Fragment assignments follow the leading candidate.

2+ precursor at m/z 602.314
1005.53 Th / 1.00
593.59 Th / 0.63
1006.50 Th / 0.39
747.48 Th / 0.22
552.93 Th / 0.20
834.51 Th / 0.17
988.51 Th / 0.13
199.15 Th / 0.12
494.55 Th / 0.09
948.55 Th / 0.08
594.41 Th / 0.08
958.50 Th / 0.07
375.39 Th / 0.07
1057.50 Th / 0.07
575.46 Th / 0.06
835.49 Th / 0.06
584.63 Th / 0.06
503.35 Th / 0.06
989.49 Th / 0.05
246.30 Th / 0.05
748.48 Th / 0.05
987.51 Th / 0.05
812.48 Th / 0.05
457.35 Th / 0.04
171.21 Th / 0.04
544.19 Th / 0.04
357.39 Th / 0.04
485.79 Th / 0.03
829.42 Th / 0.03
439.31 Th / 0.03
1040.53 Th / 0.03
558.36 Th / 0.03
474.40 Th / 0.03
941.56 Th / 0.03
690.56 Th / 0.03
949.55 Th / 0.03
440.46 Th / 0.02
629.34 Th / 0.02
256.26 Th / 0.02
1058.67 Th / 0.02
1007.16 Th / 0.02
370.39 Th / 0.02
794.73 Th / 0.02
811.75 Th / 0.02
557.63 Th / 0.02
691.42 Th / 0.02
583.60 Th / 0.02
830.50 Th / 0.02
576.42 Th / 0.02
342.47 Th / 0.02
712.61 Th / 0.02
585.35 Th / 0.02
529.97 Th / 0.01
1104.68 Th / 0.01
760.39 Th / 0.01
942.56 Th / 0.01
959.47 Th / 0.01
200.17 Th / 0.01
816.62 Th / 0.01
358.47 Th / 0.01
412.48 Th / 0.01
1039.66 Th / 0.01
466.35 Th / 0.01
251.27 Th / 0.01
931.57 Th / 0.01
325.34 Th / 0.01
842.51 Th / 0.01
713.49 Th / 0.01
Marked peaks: 171.21 (a2), 199.15 (b2), 246.30 (y2), 256.26 (b3), 357.39 (y3-H2O), 358.47 (y3-H2O iso1), 370.39 (b4), 375.39 (y3), 439.31 (b5-H2O), 474.40 (y4), 494.55 (y10-H2O^2+), 503.35 (y10^2+), 552.93 (y11^2+), 558.36 (y5-NH3), 575.46 (y5), 576.42 (y5 iso1), 593.59 (parent-H2O^2+), 629.34 (b7), 690.56 (y6), 747.48 (y7), 748.48 (y7 iso1), 812.48 (b9-NH3), 829.42 (b9), 830.50 (b9 iso1), 834.51 (y8), 835.49 (y8 iso1), 941.56 (b10-NH3), 942.56 (b10-NH3 iso1), 948.55 (y9), 949.55 (y9 iso1), 958.50 (b10), 959.47 (b10 iso1), 987.51 (y10-H2O), 988.51 (y10-NH3), 989.49 (y10-NH3 iso1), 1005.53 (y10), 1006.50 (y10 iso1), 1040.53 (b11-NH3), 1057.50 (b11), 1058.67 (b11 iso1)
Candidate: VVGNSGDTVEVK
Probability: 99%
Elemental formula: C50H86N14O20; Theoretical neutral mass: 1202.6143 Da; Matched intensity: 88%; Neutral mass: 1202.613 Da

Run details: The study's record names Bathymodiolus thermophilus and Bathymodiolus azoricus. Conditions of this sample: material: gill tissue. Peptides were generated by digestion with trypsin. Low-resolution MS/MS; allow 0.5 m/z on fragment masses.